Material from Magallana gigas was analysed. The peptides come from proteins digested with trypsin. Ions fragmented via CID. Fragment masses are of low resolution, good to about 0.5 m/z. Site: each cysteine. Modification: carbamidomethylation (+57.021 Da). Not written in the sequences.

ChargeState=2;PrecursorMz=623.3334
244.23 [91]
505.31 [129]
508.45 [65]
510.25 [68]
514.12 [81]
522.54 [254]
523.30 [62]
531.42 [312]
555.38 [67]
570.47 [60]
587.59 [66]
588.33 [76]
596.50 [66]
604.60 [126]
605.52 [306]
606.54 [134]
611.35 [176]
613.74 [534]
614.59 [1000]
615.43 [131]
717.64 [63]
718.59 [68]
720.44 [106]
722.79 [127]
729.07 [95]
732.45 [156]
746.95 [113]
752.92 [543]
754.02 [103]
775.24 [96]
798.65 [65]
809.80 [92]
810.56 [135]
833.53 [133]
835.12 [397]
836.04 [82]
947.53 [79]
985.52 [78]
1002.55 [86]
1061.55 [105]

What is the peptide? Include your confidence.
{"ALNNTNLGGFPK": "99%"}

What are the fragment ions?
244.23,y2
505.31,y5
732.45,y7
833.53,y8
947.53,y9
1061.55,y10
531.42,y10++
798.65,b8
1002.55,b10
522.54,y10-H2O++
611.35,b6-NH3
985.52,b10-NH3
614.59,precursor-H2O++

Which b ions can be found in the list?
b8 and b10.

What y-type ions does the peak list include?
y2, y5, y7, y8, y9 and y10.